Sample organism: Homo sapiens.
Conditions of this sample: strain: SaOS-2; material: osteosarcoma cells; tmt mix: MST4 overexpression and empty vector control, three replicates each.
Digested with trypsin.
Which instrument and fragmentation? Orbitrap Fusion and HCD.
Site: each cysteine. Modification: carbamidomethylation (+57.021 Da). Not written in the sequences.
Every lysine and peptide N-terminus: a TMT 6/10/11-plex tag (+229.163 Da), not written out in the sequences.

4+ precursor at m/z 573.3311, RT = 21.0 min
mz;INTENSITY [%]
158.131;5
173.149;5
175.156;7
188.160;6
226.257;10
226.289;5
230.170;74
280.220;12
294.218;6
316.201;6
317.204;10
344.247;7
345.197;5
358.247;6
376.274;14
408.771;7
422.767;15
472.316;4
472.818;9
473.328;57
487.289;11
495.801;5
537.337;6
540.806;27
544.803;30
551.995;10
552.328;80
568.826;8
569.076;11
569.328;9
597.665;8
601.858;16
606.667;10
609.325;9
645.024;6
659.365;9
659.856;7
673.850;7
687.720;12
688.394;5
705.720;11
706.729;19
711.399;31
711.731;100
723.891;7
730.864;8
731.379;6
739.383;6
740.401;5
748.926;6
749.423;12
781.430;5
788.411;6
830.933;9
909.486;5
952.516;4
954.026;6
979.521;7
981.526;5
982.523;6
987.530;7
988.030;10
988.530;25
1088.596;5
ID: KQEEDEENKPK (prob. 99%)
Modifications: only the fixed ones
Monoisotopic mass: 2289.2988 Da
Precursor error: -1.5 ppm
Matched intensity: 39%
Bonds covered: 10 of 10
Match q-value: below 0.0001
Species: Homo sapiens
Observed mass: 2289.295 Da
Residues the ladder does not order: none
Annotated peaks: [(376.274, "y1"), (473.328, "y2"), (472.818, "y4^2+"), (537.337, "y5^2+"), (601.858, "y6^2+"), (659.365, "y7^2+"), (723.891, "y8^2+"), (788.411, "y9^2+"), (294.218, "b1^2+"), (358.247, "b2^2+"), (422.767, "b3^2+"), (487.289, "b4^2+"), (1088.596, "b5"), (544.803, "b5^2+"), (609.325, "b6^2+"), (673.850, "b7^2+"), (730.864, "b8^2+"), (909.486, "b9^2+"), (606.667, "b9^3+"), (568.826, "prec-18^4+"), (569.076, "prec-17^4+"), (230.170, "cleaved tag"), (569.328, "prec-17^4+ iso1")]